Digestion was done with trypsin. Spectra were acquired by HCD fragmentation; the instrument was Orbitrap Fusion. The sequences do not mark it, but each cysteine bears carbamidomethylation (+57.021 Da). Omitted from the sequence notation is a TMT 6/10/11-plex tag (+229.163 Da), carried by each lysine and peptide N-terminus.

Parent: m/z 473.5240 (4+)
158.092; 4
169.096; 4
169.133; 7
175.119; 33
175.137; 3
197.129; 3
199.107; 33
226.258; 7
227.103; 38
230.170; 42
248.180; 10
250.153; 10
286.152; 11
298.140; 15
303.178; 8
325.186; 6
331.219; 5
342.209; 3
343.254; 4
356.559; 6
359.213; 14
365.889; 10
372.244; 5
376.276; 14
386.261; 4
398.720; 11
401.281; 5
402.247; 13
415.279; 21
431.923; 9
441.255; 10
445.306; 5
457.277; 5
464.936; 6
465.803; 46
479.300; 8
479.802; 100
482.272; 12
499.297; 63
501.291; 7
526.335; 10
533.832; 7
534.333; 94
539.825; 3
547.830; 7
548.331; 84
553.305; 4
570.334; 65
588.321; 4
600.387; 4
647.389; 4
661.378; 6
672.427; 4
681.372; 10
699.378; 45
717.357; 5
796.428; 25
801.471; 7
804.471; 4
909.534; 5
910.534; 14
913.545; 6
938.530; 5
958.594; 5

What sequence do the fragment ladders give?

The neutral mass calculated from the precursor m/z 473.5240 and charge 4+ is 1890.067 Da.

y ladder, read from the C-terminal end, beginning with water plus a proton (19.018):
y1 175.119: +156.101 = R
y2 303.178: +128.059 = Q
y3 402.247: +99.069 = V
y4 499.297: +97.050 = P
y5 570.334: +71.037 = A
y6 699.378: +129.044 = E
y7 796.428: +97.050 = P
From the end of the y ladder to the whole peptide (MH+): 1094.65 = an unresolved gap

b series, N-terminal residue first, counted from a proton (1.007):
b1 359.213: +358.206 = E with the terminal +229.16
b? 958.594: +599.381 = an unresolved gap

Across the two ladders, b 958.594 to the complement of y 796.428: 137.06 = H

Putting the steps together: E<gap 599.381>HPEAPVQR. This is not a full sequence.

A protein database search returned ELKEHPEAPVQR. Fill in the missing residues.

LK[TMT6plex]E accounts for the 599.381 gap (calc. 599.385).
Total: 1890.073 Da calculated, 1890.067 Da from the precursor.

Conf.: 99%
Interpreted peaks: b4++ = 479.80; b5++ = 548.33; y5 = 570.33; y4 = 499.30; y6 = 699.38; intact tag = 230.17; internal PE = 227.10; y1 = 175.12; internal PE-CO = 199.11; y7 = 796.43; b3++ = 415.28; internal PEA = 298.14; b1 = 359.21; y3 = 402.25; y4-NH3 = 482.27; y7++ = 398.72; y2-NH3 = 286.15; y4++ = 250.15; b7+++ = 441.26; y6-H2O = 681.37; b5+++ = 365.89; y2 = 303.18; internal PV-CO = 169.13; b7++ = 661.38; internal PVQ = 325.19; b8+++ = 464.94; b4 = 958.59; a1 = 331.22; y5-NH3 = 553.31; y1-NH3 = 158.09; internal LKE = 600.39; internal AP = 169.10; internal PV = 197.13